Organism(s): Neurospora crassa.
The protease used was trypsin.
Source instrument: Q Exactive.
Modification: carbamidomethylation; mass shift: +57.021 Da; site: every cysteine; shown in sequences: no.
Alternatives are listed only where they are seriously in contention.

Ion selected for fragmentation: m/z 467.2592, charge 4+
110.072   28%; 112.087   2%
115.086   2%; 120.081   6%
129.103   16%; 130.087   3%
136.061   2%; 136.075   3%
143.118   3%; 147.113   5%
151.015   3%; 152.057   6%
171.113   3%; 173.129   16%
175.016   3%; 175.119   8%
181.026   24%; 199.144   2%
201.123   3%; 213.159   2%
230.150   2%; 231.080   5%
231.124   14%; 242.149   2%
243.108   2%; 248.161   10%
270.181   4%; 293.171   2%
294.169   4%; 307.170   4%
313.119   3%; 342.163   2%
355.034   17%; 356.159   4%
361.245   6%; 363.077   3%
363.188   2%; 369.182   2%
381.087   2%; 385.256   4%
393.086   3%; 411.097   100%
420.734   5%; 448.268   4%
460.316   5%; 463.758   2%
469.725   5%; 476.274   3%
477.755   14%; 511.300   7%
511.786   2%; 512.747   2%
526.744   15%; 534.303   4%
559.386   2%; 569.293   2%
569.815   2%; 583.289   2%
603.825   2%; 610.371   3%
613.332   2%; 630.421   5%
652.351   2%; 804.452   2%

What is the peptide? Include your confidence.
RHS[+79.9663]IHVQNLAAVVLTK
How sure: confident

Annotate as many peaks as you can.
110.072 imm. H | 112.087 imm. R-NH3 | 129.103 y1-H2O | 130.087 y1-NH3 | 147.113 y1 | 230.150 y2-H2O | 242.149 internal AAV | 248.161 y2 | 270.181 internal AVV | 294.169 b2 | 307.170 b5-H3PO4++ | 356.159 b5++ | 361.245 y3 | 363.188 b3-H3PO4 | 420.734 b7-H3PO4++ | 460.316 y4 | 469.725 b7++ | 476.274 b4-H3PO4 | 477.755 b8-H3PO4++ | 526.744 b8++ | 534.303 b9-H3PO4++ | 559.386 y5 | 569.815 b10-H3PO4++ | 583.289 b9++ | 613.332 b5-H3PO4 | 630.421 y6

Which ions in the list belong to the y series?
y1, y2, y3, y4, y5 and y6.

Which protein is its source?
CRO1 protein (NCU06821, F5HH14), residues 237 to 252.

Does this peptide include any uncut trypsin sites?
Yes; the enzyme missed 1, after R1.